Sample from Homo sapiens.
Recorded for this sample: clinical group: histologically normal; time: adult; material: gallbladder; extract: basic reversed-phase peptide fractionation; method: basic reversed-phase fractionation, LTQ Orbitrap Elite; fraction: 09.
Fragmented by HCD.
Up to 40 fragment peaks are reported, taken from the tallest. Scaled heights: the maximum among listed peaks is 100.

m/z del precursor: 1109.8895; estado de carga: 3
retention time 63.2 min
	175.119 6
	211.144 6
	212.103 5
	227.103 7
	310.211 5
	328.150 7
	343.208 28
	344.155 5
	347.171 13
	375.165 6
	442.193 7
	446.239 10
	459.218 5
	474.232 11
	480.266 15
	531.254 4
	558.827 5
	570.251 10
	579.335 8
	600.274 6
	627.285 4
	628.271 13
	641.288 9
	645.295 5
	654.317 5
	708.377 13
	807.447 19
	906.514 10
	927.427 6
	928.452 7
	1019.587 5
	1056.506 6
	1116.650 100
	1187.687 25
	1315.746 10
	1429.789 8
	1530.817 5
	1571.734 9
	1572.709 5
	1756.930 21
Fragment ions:
175.119 y1
343.208 y3
480.266 y4
579.335 y5
708.377 y6
807.447 y7
906.514 y8
1116.650 y10
558.827 y10 2+
1187.687 y11
1315.746 y12
1429.789 y13
1756.930 y16
212.103 b3
375.165 b4
474.232 b5
531.254 b6
645.295 b7
928.452 b10
1056.506 b11
1571.734 b16
627.285 b7-H2O
628.271 b7-NH3
347.171 a4
446.239 a5
211.144 int LP
227.103 int PE
310.211 int PLV
328.150 int PET
344.155 int TNQ
442.193 int PETN
570.251 int PETNQ
641.288 int PETNQA
Call: GPGYVGNPSVQGGQC[Carbamidomethyl]LPETNQAPLVVEVHPAR, probability 99%
Mods: carbamidomethylation on C15
Formula: C144H227N43O46S
Calculated mass: 3326.6466 Da
Explained intensity: 92%
Source protein: Basement membrane-specific heparan sulfate proteoglycan core protein (HSPG2, P98160)
Observed mass: 3326.647 Da
Stretches of unproven order: G1-G3, P8-V10, G12-L16, P17-T19, P23-L24, P30-A31